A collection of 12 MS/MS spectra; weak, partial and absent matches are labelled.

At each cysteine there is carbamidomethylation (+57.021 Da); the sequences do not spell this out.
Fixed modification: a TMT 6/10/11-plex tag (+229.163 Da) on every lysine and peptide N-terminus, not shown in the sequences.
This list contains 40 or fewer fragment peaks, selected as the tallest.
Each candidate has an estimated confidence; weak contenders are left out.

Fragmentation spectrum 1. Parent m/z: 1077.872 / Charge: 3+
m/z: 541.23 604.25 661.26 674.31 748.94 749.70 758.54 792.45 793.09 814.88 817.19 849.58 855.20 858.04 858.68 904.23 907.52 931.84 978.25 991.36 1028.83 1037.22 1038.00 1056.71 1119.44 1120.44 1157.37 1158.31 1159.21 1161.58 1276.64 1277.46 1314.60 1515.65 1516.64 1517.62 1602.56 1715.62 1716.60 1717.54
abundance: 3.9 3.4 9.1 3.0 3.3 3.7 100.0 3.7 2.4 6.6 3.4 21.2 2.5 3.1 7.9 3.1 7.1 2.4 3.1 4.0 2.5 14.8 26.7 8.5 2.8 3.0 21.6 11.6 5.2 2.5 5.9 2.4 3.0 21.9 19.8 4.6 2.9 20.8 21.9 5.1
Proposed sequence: EQESGFSYPNFSIPAAN(deam)GLSSGVGGGGGK picked at isotope +1, probability 90%
Stretches of unproven order: E1-Y8, P9-N10, F11-S12, P14-A15, A16-N17, G18-L19, G22-V23, G25-K29
Marked peaks: 604.25 (y5), 661.26 (y6), 674.31 (y14 2+), 758.54 (y16 2+), 814.88 (y17 2+), 817.19 (y8), 904.23 (y9), 931.84 (y19 2+), 991.36 (y10), 1038.00 (y21 2+), 1120.44 (b19 2+), 1157.37 (b8), 1158.31 (b8 isotope), 1161.58 (y12), 1515.65 (y16 or b11), 1602.56 (b12), 1715.62 (b13), 1716.60 (b13 isotope)

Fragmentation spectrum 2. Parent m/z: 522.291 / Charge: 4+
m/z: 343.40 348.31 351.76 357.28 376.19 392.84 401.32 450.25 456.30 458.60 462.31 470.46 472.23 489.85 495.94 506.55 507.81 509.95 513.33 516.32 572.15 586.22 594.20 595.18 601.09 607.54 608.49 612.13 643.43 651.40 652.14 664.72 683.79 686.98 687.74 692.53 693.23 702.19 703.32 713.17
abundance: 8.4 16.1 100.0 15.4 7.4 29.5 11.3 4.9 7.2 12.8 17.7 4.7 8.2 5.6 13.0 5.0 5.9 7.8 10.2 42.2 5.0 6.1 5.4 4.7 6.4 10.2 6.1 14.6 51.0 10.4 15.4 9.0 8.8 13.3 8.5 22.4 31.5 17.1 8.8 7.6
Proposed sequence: LIASVADDEAAVPN(deam)NK, probability 60%; alternatively LIASVADDEAAVPNN(deam)K, probability 35%
Too few site-determining ions to place the modification firmly.
Marked peaks, assuming the first: 343.40 (b1), 351.76 (y4 2+), 376.19 (y1), 401.32 (y5 2+), 456.30 (b2), 472.23 (y2-H2O or y7 2+), 507.81 (b8 2+), 643.43 (b11 2+), 652.14 (y10 2+), 693.23 (b12 2+)

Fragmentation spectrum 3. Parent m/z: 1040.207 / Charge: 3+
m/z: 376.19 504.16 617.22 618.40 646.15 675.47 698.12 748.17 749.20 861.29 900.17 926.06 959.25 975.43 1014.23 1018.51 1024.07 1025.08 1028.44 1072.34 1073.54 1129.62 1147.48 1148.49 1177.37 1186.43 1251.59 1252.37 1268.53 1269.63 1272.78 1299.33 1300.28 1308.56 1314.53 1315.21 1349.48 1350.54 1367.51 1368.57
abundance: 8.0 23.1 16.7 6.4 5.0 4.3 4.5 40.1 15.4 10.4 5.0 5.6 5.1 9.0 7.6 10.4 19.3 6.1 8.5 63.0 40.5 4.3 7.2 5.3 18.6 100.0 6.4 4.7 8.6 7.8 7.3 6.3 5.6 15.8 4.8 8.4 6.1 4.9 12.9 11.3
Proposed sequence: LTSDPTDIPVVCLESDN(deam)GNIMIQK, probability 90%; alternatively LTSDPTDIPVVCLESDNGN(deam)IMIQK, probability 5%
Too few site-determining ions to place the modification firmly.
Stretches of unproven order: L1-D4, P5-D7, P9-V10, C12-E14, S15-D16, N17-G18
Marked peaks, assuming the first: 376.19 (y1), 504.16 (y2), 617.22 (y3), 618.40 (y3 isotope), 646.15 (b4), 748.17 (y4), 749.20 (y4 isotope), 861.29 (y5), 926.06 (y14 2+), 959.25 (b7), 975.43 (y6), 1024.07 (y16 2+), 1072.34 (b18 2+ or b8), 1147.48 (y8), 1148.49 (y8 isotope), 1177.37 (b20-H2O 2+ or b20-NH3 2+), 1186.43 (b20 2+), 1268.53 (b10), 1269.63 (b10 isotope), 1308.56 (b22 2+), 1349.48 (y10), 1350.54 (y10 isotope), 1367.51 (b11), 1368.57 (b11 isotope)

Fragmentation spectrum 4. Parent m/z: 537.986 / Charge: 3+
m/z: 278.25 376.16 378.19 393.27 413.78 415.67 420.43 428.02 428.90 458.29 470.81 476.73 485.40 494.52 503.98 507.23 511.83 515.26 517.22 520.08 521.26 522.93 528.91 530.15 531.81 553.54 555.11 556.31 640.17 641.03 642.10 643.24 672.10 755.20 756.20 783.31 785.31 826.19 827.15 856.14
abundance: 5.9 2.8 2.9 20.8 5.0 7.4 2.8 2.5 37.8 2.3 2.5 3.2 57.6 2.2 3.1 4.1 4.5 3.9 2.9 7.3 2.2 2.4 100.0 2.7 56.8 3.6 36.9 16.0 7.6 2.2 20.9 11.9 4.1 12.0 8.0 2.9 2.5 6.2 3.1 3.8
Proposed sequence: ASIGNIALSPSPVR picked at isotope +1, probability 99%
Stretches of unproven order: A1-N5, P10-R14
Marked peaks: 378.19 (y7 2+), 393.27 (b6 2+), 428.90 (b7 2+), 485.40 (b8 2+), 528.91 (b9 2+), 531.81 (precursor-H2O 3+), 555.11 (y5), 556.31 (y5 isotope), 642.10 (y6), 672.10 (b5), 755.20 (y7), 785.31 (b6), 826.19 (y8), 827.15 (y8 isotope)

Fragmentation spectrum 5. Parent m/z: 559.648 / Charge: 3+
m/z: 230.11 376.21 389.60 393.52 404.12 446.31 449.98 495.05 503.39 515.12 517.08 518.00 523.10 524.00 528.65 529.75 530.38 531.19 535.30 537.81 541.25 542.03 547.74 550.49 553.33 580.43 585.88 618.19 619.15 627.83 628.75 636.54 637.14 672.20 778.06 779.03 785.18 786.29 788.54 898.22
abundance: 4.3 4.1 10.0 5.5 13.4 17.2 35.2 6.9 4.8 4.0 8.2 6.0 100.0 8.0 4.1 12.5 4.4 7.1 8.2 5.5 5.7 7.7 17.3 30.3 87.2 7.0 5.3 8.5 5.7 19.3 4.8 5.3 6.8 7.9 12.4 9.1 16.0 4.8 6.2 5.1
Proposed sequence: LESLLLCTLNDR picked at isotope +1, probability 99%
Stretches of unproven order: L1-L4, N10-R12
Marked peaks: 389.60 (y6 2+), 404.12 (y3), 446.31 (y7 2+), 449.98 (b6 2+), 517.08 (y4), 529.75 (b7 2+), 531.19 (a3), 553.33 (precursor-H2O 3+), 580.43 (b8 2+), 618.19 (y5), 627.83 (b9-H2O 2+), 672.20 (b4), 778.06 (y6), 785.18 (b5), 786.29 (b5 isotope), 898.22 (b6)

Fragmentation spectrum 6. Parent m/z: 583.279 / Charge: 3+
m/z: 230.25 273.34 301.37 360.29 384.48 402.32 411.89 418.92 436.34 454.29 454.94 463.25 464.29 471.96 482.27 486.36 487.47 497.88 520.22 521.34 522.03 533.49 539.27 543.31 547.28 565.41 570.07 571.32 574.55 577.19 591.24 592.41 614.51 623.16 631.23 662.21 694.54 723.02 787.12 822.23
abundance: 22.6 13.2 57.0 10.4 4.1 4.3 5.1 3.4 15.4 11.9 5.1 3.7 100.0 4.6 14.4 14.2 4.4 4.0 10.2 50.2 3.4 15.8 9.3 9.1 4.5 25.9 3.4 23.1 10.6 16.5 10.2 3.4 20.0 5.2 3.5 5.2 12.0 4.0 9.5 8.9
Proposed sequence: QQPPSSACAACGQR picked at isotope +1, probability 90%
Stretches of unproven order: Q1-Q2, P3-A7
Marked peaks: 360.29 (y3), 411.89 (y7 2+), 454.29 (b7-H2O 2+), 463.25 (b7 2+), 486.36 (b2), 487.47 (b2 isotope), 520.22 (y4), 543.31 (b8 2+), 565.41 (b3-H2O), 577.19 (precursor-H2O 3+), 591.24 (y5), 592.41 (y5 isotope), 614.51 (b10 2+), 631.23 (y12 2+), 662.21 (y6), 694.54 (b11 2+), 723.02 (b12 2+), 787.12 (b13 2+), 822.23 (y7)

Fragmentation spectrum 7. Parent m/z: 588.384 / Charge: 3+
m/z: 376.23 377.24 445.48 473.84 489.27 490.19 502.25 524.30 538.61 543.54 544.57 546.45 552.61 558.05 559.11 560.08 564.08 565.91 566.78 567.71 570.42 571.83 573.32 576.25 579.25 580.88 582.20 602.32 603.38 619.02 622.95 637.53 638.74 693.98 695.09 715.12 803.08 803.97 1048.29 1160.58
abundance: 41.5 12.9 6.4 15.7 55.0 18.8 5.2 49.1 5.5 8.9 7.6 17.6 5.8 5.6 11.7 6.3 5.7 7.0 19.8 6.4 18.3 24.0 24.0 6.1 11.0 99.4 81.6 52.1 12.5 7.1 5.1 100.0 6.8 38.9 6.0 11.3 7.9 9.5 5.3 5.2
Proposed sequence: RFVGSLGTIIIK picked at isotope +1, probability 99%
Stretches of unproven order: R1-V3, G4-L6
Marked peaks: 376.23 (y1), 377.24 (y1 isotope), 445.48 (b6 2+), 473.84 (b7 2+), 489.27 (y2), 490.19 (y2 isotope), 524.30 (b8 2+), 565.91 (y9 2+), 571.83 (b9-H2O 2+), 580.88 (b9 2+), 582.20 (precursor-H2O 3+), 602.32 (y3), 603.38 (y3 isotope), 637.53 (b10 2+), 693.98 (b11 2+), 1160.58 (b9)

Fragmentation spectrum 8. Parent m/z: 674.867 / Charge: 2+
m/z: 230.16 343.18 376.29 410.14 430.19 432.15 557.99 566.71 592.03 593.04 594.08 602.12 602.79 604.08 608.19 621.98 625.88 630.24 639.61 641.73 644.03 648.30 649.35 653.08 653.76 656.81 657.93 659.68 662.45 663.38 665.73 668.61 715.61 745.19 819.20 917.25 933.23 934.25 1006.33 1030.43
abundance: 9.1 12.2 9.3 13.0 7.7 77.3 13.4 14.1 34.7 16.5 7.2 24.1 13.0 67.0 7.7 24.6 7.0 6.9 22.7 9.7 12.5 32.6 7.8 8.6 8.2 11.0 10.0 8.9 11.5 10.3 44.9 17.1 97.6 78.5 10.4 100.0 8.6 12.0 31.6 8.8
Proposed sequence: LSSLDGDLSGR, probability 99%
Stretches of unproven order: S3-L4, G6-D7, S9-R11
Marked peaks: 343.18 (b1), 430.19 (b2), 432.15 (y4), 602.12 (a4), 604.08 (y6), 630.24 (b4), 665.73 (precursor-H2O 2+), 745.19 (b5), 917.25 (b7), 1006.33 (y10), 1030.43 (b8)

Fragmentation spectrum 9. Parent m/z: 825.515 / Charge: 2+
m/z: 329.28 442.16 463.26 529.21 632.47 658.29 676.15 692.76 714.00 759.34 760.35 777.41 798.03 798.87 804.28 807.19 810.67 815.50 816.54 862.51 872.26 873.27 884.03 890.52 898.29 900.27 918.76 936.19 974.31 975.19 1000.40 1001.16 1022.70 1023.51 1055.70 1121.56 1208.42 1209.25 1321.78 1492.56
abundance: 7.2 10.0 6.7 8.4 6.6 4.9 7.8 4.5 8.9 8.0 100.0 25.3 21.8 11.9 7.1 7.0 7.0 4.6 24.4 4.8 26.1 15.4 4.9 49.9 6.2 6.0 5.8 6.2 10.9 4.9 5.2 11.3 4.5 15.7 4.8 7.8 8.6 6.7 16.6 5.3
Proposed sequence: VLSFTIPSLSK, probability 99%
Stretches of unproven order: P7-L9, S10-K11
Marked peaks: 329.28 (b1), 442.16 (b2), 463.26 (y2), 529.21 (b3), 658.29 (b4-H2O), 676.15 (b4), 759.34 (b5-H2O), 760.35 (y5), 777.41 (b5), 816.54 (precursor-H2O 2+), 862.51 (a6), 872.26 (b6-H2O), 890.52 (b6), 974.31 (y7), 975.19 (y7 isotope), 1121.56 (y8), 1208.42 (y9), 1209.25 (y9 isotope), 1321.78 (y10)

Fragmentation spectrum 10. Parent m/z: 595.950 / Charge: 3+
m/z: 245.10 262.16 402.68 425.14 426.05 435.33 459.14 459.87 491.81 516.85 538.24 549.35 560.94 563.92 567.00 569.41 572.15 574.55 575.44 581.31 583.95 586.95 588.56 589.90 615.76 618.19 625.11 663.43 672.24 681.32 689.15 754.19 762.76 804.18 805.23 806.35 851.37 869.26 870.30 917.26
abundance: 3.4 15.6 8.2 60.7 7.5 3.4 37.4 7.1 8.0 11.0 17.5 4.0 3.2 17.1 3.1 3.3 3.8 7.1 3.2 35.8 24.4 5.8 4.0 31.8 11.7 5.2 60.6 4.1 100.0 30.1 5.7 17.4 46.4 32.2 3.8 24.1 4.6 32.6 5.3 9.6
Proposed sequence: N(deam)GSEADIDESLYSR, probability 90%
Stretches of unproven order: N1-E4
Marked peaks: 262.16 (y2), 402.68 (b6 2+), 425.14 (y3), 426.05 (y3 isotope), 435.33 (y7 2+), 459.14 (b7 2+), 491.81 (y8 2+), 516.85 (b8 2+), 538.24 (y4), 549.35 (y9 2+), 572.15 (b9-H2O 2+), 581.31 (b9 2+), 589.90 (precursor-H2O 3+), 615.76 (b10-H2O 2+), 618.19 (b4), 625.11 (y5), 672.24 (b11-H2O 2+ or b5-NH3), 681.32 (b11 2+), 689.15 (b5), 754.19 (y6), 762.76 (b12 2+), 804.18 (b6), 805.23 (b6 isotope), 806.35 (b13 2+), 869.26 (y7), 870.30 (y7 isotope), 917.26 (b7)

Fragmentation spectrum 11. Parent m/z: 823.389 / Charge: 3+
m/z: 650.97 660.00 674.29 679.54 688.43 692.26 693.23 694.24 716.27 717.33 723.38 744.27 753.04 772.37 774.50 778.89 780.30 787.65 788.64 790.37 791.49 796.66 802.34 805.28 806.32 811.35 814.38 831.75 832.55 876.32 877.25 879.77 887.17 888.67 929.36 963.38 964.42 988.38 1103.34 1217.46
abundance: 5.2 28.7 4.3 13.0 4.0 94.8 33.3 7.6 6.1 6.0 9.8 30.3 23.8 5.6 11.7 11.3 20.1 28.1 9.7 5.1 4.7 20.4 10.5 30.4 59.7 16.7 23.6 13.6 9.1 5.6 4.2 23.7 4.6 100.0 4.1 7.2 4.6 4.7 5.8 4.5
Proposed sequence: LQDDADTDNTGESALPTM(ox)TAR picked at isotope +1, probability 85%; alternatively something else, probability 15%
Stretches of unproven order: L1-A5, P16-R21
Marked peaks: 660.00 (b10 2+), 688.43 (b11 2+), 692.26 (y6), 693.23 (y6 isotope), 753.04 (b12 2+), 772.37 (b5), 796.66 (b13 2+), 805.28 (y7), 831.75 (b14 2+), 876.32 (y8), 887.17 (b6), 888.67 (b15 2+), 963.38 (y9), 964.42 (y9 isotope), 988.38 (b7), 1103.34 (b8), 1217.46 (b9)

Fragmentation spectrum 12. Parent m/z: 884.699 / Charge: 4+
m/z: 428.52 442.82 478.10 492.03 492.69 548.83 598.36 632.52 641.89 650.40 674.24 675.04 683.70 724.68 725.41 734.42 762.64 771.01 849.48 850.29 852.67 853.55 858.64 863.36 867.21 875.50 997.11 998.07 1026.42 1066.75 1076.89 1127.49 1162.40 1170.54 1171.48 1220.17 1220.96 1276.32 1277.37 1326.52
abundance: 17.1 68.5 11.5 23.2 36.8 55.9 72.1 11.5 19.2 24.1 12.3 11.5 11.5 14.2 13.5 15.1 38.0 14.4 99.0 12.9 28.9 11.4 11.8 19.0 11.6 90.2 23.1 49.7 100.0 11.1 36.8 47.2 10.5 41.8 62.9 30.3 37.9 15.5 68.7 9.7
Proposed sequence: EYQPHVIVSTTGPNPFNTLTDRELEEYR picked at isotope +1, probability 85%; alternatively something else, probability 15%
Stretches of unproven order: E1-Q3, P4-H5, G12-E26, Y27-R28
Marked peaks: 442.82 (b5 2+), 492.69 (b6 2+), 548.83 (b7 2+), 598.36 (b8 2+), 641.89 (b9 2+), 650.40 (b3), 1026.42 (y17 2+), 1066.75 (b26 3+), 1076.89 (y18 2+), 1127.49 (y19 2+), 1170.54 (y20 2+), 1220.17 (y21 2+), 1326.52 (y23 2+)

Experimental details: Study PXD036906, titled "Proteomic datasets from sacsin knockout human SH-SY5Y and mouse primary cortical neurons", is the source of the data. This sample is of Mus musculus origin. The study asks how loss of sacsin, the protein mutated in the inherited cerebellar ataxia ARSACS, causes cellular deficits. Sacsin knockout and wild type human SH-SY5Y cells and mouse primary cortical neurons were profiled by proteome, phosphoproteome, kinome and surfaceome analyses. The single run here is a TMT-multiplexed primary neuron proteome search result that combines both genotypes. Protein digestion was performed with trypsin. The peptide ions were fragmented by CID. Fragments were measured at unit resolution, so match them within 0.5 m/z.